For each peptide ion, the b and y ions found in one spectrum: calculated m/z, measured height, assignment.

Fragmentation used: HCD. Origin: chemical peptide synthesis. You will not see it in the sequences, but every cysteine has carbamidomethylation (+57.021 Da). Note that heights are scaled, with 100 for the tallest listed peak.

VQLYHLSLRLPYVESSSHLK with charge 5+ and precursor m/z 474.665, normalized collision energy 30
147.113, int 58 y1
228.134, int 49 b2
260.197, int 15 y2
263.136, int 8 y7^3+
329.680, int 12 y6^2+
341.218, int 15 b3
397.256, int 10 y3
484.288, int 28 y4
571.320, int 46 y5
571.323, int 46 b14^3+
612.367, int 11 b10^2+
622.679, int 30 y16^3+
658.352, int 100 y6
658.355, int 100 b17^3+
742.425, int 28 b12^2+
764.928, int 11 y13^2+
787.394, int 97 y7
808.444, int 12 y14^2+
864.986, int 13 y15^2+
886.463, int 9 y8

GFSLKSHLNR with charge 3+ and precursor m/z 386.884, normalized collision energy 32
175.119, int 39 y1
205.097, int 14 b2
270.156, int 13 y4^2+
289.162, int 16 y2
292.129, int 3 b3
313.672, int 13 y5^2+
377.720, int 43 y6^2+
402.246, int 34 y3
434.262, int 12 y7^2+
477.778, int 34 y8^2+
539.305, int 34 y4
626.337, int 100 y5
754.432, int 34 y6

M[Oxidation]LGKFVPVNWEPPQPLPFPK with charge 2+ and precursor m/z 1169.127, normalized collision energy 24
244.166, int 9 y2
261.127, int 5 b2
446.243, int 14 b4
488.287, int 29 y4
593.312, int 17 b5
692.380, int 100 b6
698.424, int 14 y6
888.501, int 7 b8
1002.544, int 5 b9
1020.588, int 82 y9
1039.067, int 15 y18^2+
1047.548, int 5 b18^2+
1149.630, int 11 y10
1188.623, int 10 b10
1317.666, int 38 b11
1335.710, int 6 y11
1639.830, int 4 b14
1645.874, int 87 y14
1744.942, int 12 y15
1849.967, int 9 b16

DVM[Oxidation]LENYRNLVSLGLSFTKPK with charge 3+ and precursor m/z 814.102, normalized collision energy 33
147.113, int 13 y1
215.103, int 48 b2
244.166, int 70 y2
362.138, int 100 b3
372.261, int 24 y3
473.308, int 16 y4
475.222, int 16 b4
519.240, int 6 b8^2+
576.261, int 36 b9^2+
620.377, int 25 y5
632.803, int 41 b10^2+
682.337, int 8 b11^2+
707.409, int 53 y6
725.853, int 8 b12^2+
780.467, int 6 y14^2+
820.493, int 17 y7
861.999, int 6 y15^2+
877.514, int 87 y8
881.371, int 7 b7
919.020, int 24 y16^2+
983.541, int 27 y17^2+
990.598, int 23 y9
1037.472, int 7 b8
1040.083, int 34 y18^2+
1077.630, int 74 y10
1113.601, int 18 y19^2+
1151.515, int 31 b9
1176.699, int 11 y11
1264.599, int 33 b10
1363.667, int 8 b11
1450.699, int 5 b12

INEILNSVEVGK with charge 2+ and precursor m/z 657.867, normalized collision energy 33
147.113, int 54 y1
204.134, int 32 y2
228.134, int 86 b2
303.203, int 26 y3
357.177, int 100 b3
432.245, int 30 y4
470.261, int 17 b4
618.346, int 26 y6
732.389, int 36 y7
845.473, int 80 y8
958.557, int 25 y9
1087.599, int 27 y10
1201.642, int 20 y11

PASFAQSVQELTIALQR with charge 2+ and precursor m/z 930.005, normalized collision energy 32
169.097, int 32 b2
175.119, int 18 y1
256.129, int 46 b3
303.178, int 14 y2
403.198, int 19 b4
416.262, int 14 y3
474.235, int 25 b5
487.299, int 40 y4
600.383, int 10 y5
602.293, int 20 b6
689.325, int 12 b7
701.430, int 41 y6
814.515, int 28 y7
943.557, int 46 y8
1045.495, int 5 b10
1071.616, int 85 y9
1170.684, int 39 y10
1257.716, int 100 y11
1385.775, int 59 y12
1456.812, int 49 y13
1603.880, int 14 y14
1690.912, int 8 y15

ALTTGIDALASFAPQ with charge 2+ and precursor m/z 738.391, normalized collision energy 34
147.076, int 15 y1
185.128, int 3 b2
244.129, int 100 y2
286.176, int 1 b3
315.166, int 6 y3
444.245, int 2 b5
557.329, int 1 b6
672.356, int 2 b7
743.393, int 3 b8
856.477, int 1 b9
927.515, int 1 b10
1014.547, int 1 b11
1161.615, int 1 b12

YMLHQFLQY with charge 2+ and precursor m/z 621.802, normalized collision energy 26
182.081, int 41 y1
295.111, int 8 b2
310.140, int 29 y2
337.160, int 1 b5^2+
408.195, int 1 b3
410.694, int 10 b6^2+
423.224, int 4 y3
467.236, int 15 b7^2+
531.266, int 26 b8^2+
545.254, int 8 b4
673.313, int 18 b5
698.351, int 1 y5
820.381, int 69 b6
835.410, int 3 y6
933.465, int 100 b7
948.494, int 9 y7
1061.524, int 42 b8
1079.534, int 3 y8

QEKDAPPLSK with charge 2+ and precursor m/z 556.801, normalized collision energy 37
147.113, int 37 y1
234.145, int 85 y2
258.108, int 8 b2
335.164, int 8 b6^2+
347.229, int 10 y3
383.690, int 4 b7^2+
428.250, int 8 y8^2+
444.282, int 31 y4
541.334, int 100 y5
572.267, int 4 b5
612.372, int 34 y6
669.320, int 4 b6
727.398, int 29 y7
855.493, int 21 y8
966.489, int 3 b9
984.536, int 2 y9